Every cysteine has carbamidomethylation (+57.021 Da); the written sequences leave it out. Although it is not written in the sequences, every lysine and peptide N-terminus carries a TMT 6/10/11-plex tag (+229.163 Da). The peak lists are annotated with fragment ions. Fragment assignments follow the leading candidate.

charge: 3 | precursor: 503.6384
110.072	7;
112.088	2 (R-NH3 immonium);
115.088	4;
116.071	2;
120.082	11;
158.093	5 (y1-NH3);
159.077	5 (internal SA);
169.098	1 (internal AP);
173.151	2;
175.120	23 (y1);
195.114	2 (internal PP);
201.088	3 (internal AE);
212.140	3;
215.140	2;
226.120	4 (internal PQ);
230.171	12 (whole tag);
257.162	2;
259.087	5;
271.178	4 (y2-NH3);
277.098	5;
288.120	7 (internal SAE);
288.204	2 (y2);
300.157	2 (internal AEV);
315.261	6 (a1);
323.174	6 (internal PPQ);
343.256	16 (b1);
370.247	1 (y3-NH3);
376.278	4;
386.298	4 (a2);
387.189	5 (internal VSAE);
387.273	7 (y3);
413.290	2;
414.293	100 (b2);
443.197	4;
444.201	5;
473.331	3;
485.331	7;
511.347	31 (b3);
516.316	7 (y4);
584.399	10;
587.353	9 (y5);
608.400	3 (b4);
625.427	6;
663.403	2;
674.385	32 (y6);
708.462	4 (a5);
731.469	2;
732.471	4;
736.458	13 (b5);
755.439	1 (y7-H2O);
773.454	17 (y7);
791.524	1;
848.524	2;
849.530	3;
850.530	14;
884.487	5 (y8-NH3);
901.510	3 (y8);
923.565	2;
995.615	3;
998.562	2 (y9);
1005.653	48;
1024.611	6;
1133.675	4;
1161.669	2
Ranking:
#1 LAPPQVSAEVLR (99%)
Mods: only the fixed ones | Elemental formula: C65[13C]4H118N17[15N]O19 | Explained intensity: 66% | Bond coverage: 11 of 11 | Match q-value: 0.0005 | From protein: Chaperone protein DnaK (dnaK, Q0K757) | Stretches of unproven order: none

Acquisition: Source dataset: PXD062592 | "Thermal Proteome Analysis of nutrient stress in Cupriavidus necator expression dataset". The sample material stems from Cupriavidus necator H16. Digestion: trypsin. Spectra were acquired on Q Exactive. The software merged each recognised isotope cluster into one peak at charge 1.